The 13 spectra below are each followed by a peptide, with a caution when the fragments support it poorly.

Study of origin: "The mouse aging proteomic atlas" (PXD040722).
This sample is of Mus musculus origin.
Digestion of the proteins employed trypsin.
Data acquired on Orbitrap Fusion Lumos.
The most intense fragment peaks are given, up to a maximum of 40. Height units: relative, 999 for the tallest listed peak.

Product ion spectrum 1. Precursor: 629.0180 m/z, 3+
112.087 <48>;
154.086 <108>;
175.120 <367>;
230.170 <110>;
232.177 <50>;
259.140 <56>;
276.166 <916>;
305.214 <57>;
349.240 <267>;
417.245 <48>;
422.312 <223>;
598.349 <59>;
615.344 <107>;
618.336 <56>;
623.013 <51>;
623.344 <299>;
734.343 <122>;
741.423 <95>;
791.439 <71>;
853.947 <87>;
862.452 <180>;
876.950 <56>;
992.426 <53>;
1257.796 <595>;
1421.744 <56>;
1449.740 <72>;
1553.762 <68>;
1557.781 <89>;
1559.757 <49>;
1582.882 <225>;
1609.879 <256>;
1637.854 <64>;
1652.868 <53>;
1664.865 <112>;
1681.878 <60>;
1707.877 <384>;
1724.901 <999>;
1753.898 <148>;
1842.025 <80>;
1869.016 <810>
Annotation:
- 175.120: y1
- 276.166: y2
- 734.343: y6
- 992.426: y8
- 1609.879: b8
- 259.140: y2-NH3
- 623.013: parent-H2O+++
- 623.344: parent-NH3+++
- 112.087: Imm-R-NH3
- 305.214: whole tag
Call: [TMTpro]-K[TMTpro]REESQNETR
Probability correct: 0.75
Other candidates: none in contention

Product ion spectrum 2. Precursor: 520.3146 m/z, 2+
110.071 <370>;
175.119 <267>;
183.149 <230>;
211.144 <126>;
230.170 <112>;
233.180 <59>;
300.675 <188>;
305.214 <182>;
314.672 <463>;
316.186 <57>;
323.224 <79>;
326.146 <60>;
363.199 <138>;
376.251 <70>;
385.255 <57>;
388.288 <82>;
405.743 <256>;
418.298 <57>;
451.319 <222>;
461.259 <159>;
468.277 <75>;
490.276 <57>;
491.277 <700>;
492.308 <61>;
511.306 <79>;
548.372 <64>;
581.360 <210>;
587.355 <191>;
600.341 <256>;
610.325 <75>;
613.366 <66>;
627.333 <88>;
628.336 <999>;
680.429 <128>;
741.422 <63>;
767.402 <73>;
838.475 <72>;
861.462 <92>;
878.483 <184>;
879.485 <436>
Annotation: no ion series assigned
Call: none found

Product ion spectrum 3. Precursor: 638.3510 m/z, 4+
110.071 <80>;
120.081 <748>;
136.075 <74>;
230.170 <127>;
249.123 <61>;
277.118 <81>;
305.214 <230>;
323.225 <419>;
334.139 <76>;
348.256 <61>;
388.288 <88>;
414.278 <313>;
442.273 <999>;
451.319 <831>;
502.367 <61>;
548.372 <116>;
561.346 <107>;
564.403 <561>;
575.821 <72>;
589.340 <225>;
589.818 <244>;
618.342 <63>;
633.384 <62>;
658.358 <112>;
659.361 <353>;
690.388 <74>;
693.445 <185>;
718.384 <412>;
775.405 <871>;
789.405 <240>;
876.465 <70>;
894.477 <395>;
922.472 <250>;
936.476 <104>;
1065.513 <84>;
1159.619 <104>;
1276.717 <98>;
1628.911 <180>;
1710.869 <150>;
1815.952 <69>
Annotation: no ion series assigned
Call: none found

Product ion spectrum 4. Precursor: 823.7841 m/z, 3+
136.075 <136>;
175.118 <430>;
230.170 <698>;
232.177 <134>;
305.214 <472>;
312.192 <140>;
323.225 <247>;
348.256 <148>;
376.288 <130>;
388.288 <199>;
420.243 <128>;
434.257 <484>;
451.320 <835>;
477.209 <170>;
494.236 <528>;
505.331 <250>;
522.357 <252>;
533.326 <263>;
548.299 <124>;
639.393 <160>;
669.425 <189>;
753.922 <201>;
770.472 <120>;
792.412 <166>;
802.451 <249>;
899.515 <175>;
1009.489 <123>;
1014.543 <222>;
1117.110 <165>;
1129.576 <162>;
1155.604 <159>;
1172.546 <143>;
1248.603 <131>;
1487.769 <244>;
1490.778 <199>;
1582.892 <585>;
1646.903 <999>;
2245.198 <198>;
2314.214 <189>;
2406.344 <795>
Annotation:
- 451.320: y1
- 522.357: y2
- 669.425: y3
- 770.472: y4
- 899.515: y5
- 1014.543: y6
- 1129.576: y7
- 434.257: b1
- 533.326: b2
- 505.331: a2
- 802.451: parent-CH4SO+++
- 305.214: whole tag
Call: [TMTpro]-EVM[Oxidation]K[TMTpro]LDDDETFAK[TMTpro]
Probability correct: 0.99
Other candidates: none in contention
Backbone bonds with an ion: 9 of 12

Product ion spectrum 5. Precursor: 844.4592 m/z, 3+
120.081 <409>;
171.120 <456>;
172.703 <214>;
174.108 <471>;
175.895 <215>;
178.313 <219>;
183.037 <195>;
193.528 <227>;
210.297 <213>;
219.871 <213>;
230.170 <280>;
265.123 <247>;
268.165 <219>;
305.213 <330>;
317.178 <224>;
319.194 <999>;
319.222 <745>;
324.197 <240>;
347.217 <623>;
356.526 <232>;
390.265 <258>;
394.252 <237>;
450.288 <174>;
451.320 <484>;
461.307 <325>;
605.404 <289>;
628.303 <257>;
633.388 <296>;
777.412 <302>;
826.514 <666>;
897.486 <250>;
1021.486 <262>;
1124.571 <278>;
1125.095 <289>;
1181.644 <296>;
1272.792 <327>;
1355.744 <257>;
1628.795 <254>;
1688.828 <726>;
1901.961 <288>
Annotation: no ion series assigned
Call: not identified

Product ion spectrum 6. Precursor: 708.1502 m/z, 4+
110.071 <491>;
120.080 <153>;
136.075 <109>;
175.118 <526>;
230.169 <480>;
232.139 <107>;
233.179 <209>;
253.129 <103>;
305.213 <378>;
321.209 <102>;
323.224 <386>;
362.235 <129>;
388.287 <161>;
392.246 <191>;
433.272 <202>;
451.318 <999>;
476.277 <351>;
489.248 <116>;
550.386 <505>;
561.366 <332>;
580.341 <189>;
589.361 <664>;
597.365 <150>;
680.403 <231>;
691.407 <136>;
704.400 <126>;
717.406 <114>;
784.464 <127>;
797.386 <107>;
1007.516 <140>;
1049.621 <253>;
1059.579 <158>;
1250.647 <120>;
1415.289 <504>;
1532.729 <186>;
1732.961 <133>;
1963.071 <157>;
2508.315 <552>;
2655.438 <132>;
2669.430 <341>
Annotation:
- 175.118: y1
- 1049.621: y6
- 680.403: y12+++
- 2655.438: b16
- 1415.289: parent++
- 305.213: whole tag
Call: [TMTpro]-TAAENAEK[TMTpro]IEDELK[TMTpro]AER
Probability correct: 0.25
Other candidates: none in contention

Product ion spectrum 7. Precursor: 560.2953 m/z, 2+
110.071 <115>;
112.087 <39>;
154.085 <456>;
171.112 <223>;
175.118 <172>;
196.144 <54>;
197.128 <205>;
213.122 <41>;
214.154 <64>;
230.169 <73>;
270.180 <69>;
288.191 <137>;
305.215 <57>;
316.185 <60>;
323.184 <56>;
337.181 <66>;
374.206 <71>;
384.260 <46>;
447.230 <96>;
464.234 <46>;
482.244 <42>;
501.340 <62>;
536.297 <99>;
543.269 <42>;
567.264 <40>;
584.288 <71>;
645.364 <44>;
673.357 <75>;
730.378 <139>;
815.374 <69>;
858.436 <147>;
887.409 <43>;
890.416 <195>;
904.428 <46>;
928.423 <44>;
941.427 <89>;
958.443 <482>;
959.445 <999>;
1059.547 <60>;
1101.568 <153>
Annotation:
- 175.118: y1
- 447.230: y4
- 584.288: y5
- 536.297: b3
- 673.357: b4
- 337.181: b4++
- 730.378: b5
- 858.436: b6
- 567.264: y5-NH3
- 464.234: b7-H2O++
- 645.364: a4
- 110.071: Imm-H
- 112.087: Imm-R-NH3
- 305.215: whole tag
Call: [TMTpro]-GSSHGQSR
Probability correct: 0.75
Other candidates: none in contention

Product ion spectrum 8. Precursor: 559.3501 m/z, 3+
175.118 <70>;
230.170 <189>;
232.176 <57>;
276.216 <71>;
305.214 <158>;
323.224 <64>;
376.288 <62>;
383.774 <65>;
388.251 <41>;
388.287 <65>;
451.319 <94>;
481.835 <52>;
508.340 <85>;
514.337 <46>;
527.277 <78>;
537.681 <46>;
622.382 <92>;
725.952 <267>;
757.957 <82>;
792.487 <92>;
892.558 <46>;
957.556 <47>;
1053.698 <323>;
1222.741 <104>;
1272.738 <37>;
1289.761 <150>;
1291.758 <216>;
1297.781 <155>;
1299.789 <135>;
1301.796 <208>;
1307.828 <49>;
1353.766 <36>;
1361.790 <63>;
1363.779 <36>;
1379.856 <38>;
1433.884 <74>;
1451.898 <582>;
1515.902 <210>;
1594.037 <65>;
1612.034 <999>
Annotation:
- 451.319: y1
- 508.340: y2
- 622.382: y3
- 792.487: y5
- 305.214: whole tag
Call: [TMTpro]-M[Oxidation]K[TMTpro]GLNGK[TMTpro]
Probability correct: 0.80
Other candidates: none in contention

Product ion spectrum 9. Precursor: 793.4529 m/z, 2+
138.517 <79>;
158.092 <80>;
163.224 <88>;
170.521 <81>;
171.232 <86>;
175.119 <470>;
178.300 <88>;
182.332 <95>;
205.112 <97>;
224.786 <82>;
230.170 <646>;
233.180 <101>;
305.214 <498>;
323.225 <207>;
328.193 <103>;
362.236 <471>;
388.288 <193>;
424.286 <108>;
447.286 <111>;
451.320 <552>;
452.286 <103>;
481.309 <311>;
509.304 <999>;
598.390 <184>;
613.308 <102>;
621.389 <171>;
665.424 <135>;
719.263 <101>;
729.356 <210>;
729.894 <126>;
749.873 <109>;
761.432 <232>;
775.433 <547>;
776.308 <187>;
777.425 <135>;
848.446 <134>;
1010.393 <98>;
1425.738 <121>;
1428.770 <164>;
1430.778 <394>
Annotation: no ion series assigned
Call: not identified

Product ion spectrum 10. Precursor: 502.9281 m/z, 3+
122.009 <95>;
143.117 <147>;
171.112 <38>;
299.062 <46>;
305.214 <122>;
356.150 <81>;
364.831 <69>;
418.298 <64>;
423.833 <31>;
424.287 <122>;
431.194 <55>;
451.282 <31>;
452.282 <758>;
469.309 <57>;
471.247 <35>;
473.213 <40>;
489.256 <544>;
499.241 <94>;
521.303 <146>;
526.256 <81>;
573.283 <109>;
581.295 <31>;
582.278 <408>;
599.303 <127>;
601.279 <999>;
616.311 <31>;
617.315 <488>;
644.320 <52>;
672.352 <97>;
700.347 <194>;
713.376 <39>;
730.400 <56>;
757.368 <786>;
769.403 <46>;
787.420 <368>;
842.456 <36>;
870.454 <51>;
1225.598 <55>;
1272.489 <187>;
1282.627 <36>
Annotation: no ion series assigned
Call: unidentified

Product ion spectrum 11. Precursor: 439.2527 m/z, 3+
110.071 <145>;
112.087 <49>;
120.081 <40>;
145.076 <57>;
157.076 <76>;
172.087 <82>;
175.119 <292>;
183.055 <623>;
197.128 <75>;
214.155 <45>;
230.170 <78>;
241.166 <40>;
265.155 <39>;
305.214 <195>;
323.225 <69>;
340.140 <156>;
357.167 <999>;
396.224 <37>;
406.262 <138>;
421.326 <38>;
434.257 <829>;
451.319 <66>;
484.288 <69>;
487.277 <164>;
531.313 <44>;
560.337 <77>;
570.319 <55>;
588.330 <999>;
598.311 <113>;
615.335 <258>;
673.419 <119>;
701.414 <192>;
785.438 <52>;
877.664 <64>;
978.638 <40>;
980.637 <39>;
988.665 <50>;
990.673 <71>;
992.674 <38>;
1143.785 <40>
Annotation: no ion series assigned
Call: no reliable match

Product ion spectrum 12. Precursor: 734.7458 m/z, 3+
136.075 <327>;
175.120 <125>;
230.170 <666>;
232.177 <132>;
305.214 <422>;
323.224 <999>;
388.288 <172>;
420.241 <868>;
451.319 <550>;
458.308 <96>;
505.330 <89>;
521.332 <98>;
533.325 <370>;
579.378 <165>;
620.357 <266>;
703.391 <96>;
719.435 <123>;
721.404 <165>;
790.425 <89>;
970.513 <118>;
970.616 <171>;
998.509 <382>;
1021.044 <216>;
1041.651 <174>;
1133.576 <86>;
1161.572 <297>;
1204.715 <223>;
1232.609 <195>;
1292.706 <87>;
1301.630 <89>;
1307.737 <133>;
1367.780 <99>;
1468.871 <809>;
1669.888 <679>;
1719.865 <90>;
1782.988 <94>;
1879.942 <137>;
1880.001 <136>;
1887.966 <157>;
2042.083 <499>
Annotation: no ion series assigned
Call: not identified

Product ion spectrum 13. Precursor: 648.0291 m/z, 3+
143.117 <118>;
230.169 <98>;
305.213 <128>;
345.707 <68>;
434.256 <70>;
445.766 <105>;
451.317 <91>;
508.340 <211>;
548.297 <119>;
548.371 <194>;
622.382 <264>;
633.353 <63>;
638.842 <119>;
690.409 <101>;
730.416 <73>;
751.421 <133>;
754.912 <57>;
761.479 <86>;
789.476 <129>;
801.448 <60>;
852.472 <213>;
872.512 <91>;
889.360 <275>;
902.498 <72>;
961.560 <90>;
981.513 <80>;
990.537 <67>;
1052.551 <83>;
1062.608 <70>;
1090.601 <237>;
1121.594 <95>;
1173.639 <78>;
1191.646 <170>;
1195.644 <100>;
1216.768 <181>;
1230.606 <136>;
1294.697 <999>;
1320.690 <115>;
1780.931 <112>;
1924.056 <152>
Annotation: no ion series assigned
Call: not identified